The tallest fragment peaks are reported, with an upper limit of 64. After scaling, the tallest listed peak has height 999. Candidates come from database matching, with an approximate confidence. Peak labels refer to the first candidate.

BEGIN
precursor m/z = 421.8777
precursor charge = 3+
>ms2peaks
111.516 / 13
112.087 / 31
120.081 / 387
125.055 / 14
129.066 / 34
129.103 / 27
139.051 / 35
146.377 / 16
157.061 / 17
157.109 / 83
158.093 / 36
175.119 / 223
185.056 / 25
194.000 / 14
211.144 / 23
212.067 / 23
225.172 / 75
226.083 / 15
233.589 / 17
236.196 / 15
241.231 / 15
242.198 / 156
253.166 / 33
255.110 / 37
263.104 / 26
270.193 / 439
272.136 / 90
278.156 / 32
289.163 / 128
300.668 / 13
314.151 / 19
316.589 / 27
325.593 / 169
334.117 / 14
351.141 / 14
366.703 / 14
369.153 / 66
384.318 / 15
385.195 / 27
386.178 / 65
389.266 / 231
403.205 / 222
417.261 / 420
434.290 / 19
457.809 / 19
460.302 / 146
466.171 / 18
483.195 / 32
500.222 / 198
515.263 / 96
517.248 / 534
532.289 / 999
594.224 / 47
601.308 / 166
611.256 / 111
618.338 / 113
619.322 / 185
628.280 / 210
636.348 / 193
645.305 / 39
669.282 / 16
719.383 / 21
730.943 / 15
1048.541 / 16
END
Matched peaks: 175.119 is y1 +R; 289.163 is y2 +N; 403.205 is y3 +N; 517.248 is y4 +N; 645.305 is y5 +Q; 270.193 is b2 +RL; 417.261 is b3 +F; 532.289 is b4 +D; 619.322 is b5 +S; 157.109 is y1-H2O; 158.093 is y1-NH3; 272.136 is y2-NH3; 385.195 is y3-H2O; 386.178 is y3-NH3; 500.222 is y4-NH3; 628.280 is y5-NH3; 253.166 is b2-NH3; 515.263 is b4-NH3; 601.308 is b5-H2O; 242.198 is a2; 389.266 is a3; 263.104 is int FD; 112.087 is R-NH3 immonium; 120.081 is F immonium
Candidate peptides:
* RLFDSQNNNR	0.99
Chemical formula: C51H82N20O18
Theoretical neutral mass: 1262.6116 Da
Mass error: -0.3 ppm
Measured neutral mass: 1262.611 Da

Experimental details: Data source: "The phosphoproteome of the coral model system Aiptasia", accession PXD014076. Sample organism: Exaiptasia diaphana. The sample: material: whole anemones; extract: TiO2 phosphopeptide enrichment after high pH fractionation. The peptides come from proteins digested with trypsin. Fragments with a clear isotope pattern were recalculated as singly charged ions.